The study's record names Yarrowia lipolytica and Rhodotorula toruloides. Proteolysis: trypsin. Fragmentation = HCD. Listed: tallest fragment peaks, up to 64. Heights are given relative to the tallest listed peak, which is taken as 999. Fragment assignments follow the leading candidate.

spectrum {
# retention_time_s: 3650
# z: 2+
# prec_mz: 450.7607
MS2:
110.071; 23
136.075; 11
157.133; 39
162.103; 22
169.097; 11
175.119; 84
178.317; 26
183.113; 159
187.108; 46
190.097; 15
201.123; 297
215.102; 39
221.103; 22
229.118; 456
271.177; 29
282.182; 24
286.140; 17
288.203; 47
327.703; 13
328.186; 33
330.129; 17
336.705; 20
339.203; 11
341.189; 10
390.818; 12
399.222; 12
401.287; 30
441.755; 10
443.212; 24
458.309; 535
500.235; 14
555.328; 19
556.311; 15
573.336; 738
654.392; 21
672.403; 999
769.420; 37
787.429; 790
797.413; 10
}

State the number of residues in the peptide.
Residue count: 8.

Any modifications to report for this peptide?
No, none to report.

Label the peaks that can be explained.
175.119 -> y1 | 187.108 -> internal-DV-CO | 201.123 -> a2 | 215.102 -> internal-DV | 229.118 -> b2 | 271.177 -> y2-NH3 | 286.140 -> internal-DGL | 288.203 -> y2 | 327.703 -> y6-H2O(2+) | 328.186 -> b3 | 330.129 -> internal-DVD | 336.705 -> y6(2+) | 399.222 -> internal-DGLI | 401.287 -> y3 | 441.755 -> p-H2O(2+) | 443.212 -> b4 | 458.309 -> y4 | 500.235 -> b5 | 555.328 -> y5-H2O | 556.311 -> y5-NH3 | 573.336 -> y5 | 654.392 -> y6-H2O | 672.403 -> y6 | 769.420 -> y7-H2O | 787.429 -> y7

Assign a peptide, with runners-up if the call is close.
LDVDGLIR (0.99)